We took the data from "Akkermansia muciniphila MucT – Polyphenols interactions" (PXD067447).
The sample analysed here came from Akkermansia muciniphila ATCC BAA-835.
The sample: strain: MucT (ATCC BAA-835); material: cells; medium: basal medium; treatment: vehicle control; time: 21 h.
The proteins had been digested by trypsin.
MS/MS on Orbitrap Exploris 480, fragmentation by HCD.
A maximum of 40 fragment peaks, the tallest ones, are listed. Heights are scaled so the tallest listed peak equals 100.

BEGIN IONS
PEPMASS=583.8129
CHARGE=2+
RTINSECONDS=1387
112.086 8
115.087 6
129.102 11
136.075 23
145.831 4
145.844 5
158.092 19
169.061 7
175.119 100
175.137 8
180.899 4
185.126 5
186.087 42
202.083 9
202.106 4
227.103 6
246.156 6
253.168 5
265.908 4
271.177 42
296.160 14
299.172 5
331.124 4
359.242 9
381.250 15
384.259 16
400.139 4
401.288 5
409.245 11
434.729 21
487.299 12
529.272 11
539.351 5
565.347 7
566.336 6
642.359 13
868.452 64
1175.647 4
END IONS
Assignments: 112.086 is imm R-NH3, 158.092 is a2, 169.061 is b2-NH3, 175.119 is y1, 186.087 is b2, 227.103 is int(PE), 271.177 is a3, 299.172 is b3, 434.729 is y7++, 529.272 is y4, 642.359 is y5, 868.452 is y7
First choice: GQIPELPQER
Certainty: 99%
PTMs: none
Formula: C50H83N15O17
Monoisotopic mass: 1165.6091 Da
Share of listed intensity explained: 62%
From protein: Aspartyl/glutamyl-tRNA(Asn/Gln) amidotransferase subunit B (gatB, B2UMA7)
Taxon: Akkermansia muciniphila
Order not fixed by the main ion series: G1-Q2, P4-E5, P7-E9